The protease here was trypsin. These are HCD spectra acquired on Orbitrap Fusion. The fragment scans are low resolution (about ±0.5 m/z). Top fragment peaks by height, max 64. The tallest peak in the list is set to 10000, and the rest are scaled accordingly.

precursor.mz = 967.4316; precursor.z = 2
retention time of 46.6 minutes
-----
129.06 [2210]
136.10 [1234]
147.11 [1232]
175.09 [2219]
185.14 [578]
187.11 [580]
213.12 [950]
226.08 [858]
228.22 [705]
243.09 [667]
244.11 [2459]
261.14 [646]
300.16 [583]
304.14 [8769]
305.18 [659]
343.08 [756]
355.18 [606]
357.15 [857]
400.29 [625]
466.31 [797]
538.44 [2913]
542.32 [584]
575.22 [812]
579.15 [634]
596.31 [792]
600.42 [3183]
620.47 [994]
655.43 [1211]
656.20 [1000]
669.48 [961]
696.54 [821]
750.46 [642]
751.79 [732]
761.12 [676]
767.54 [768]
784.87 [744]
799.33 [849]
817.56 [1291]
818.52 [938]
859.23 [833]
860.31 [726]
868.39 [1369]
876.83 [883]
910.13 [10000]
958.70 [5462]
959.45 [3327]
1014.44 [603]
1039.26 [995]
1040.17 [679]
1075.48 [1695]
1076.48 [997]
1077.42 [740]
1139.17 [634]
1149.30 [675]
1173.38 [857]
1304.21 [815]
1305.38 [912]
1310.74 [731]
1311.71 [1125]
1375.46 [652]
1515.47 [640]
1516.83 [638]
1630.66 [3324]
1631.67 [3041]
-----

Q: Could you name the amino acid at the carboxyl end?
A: That is arginine (R).

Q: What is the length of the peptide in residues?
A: Length: 16 residues.

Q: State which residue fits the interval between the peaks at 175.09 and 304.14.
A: The gap comes to 129.05. The residue that fits is glutamate (E), residue mass 129.04.

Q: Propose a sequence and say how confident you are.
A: DALNQAMDEEIERDER (prob. 99%)

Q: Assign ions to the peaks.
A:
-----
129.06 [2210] unassigned
136.10 [1234] unassigned
147.11 [1232] unassigned
175.09 [2219] y1
185.14 [578] unassigned
187.11 [580] b2
213.12 [950] unassigned
226.08 [858] unassigned
228.22 [705] unassigned
243.09 [667] unassigned
244.11 [2459] unassigned
261.14 [646] unassigned
300.16 [583] b3
304.14 [8769] y2
305.18 [659] unassigned
343.08 [756] unassigned
355.18 [606] unassigned
357.15 [857] unassigned
400.29 [625] unassigned
466.31 [797] unassigned
538.44 [2913] y8 2+
542.32 [584] b5
575.22 [812] y4
579.15 [634] unassigned
596.31 [792] b6-NH3
600.42 [3183] unassigned
620.47 [994] unassigned
655.43 [1211] unassigned
656.20 [1000] unassigned
669.48 [961] unassigned
696.54 [821] unassigned
750.46 [642] unassigned
751.79 [732] y12-H2O 2+
761.12 [676] unassigned
767.54 [768] unassigned
784.87 [744] unassigned
799.33 [849] y6-H2O
817.56 [1291] y6 or y13 2+
818.52 [938] unassigned
859.23 [833] b8
860.31 [726] unassigned
868.39 [1369] unassigned
876.83 [883] unassigned
910.13 [10000] y15 2+
958.70 [5462] precursor-H2O 2+
959.45 [3327] unassigned
1014.44 [603] unassigned
1039.26 [995] unassigned
1040.17 [679] unassigned
1075.48 [1695] y8
1076.48 [997] y8 isotope
1077.42 [740] unassigned
1139.17 [634] unassigned
1149.30 [675] unassigned
1173.38 [857] y9-NH3
1304.21 [815] unassigned
1305.38 [912] unassigned
1310.74 [731] unassigned
1311.71 [1125] unassigned
1375.46 [652] unassigned
1515.47 [640] unassigned
1516.83 [638] unassigned
1630.66 [3324] b14
1631.67 [3041] b14 isotope
-----

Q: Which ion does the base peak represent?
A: It is y15 2+ at m/z 910.13: the last 15 residues (ALNQAMDEEIERDER), charge 2+.

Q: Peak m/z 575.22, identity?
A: Ion: y4. m/z: 575.22. Corresponds to the last 4 residues (RDER), charge 1+.